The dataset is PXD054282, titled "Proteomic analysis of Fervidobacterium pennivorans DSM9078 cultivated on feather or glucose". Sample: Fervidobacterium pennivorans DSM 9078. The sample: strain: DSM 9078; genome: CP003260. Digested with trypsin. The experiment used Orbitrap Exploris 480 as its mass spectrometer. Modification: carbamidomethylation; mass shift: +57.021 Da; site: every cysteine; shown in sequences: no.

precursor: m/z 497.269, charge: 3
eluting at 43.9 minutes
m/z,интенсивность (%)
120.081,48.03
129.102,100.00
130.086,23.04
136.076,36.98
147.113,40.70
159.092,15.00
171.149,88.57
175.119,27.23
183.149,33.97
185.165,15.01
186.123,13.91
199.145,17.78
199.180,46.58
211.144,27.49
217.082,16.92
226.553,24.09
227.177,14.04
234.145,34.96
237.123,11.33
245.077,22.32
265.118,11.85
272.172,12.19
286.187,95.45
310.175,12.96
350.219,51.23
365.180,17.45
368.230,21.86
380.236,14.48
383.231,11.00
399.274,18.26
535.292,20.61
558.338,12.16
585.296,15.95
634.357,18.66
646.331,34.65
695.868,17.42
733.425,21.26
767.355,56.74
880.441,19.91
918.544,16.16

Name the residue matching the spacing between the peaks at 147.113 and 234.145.
A residue mass of 87.032, that of serine (S), matches the observed gap of 87.032.

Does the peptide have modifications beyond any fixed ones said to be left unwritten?
Negative.

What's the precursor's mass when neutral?
1488.785 Da, obtained as 3 × (m/z − 1.00728).

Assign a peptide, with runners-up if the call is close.
  VVDEEGKVVGIMSK | 99%

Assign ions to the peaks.
y1 +K 147.11
y2 +S 234.15
y3 +M 365.18
y5 +GI 535.29
y6 +V 634.36
y7 +V 733.43
y9 +GK 918.54
y12^2 +DEE 646.33
y13^2 +V 695.87
b2 +VV 199.15
y1-H2O 129.10
y1-NH3 130.09
a2 171.15

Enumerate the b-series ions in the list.
b2.

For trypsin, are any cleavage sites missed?
1, on the C-terminal side of K7.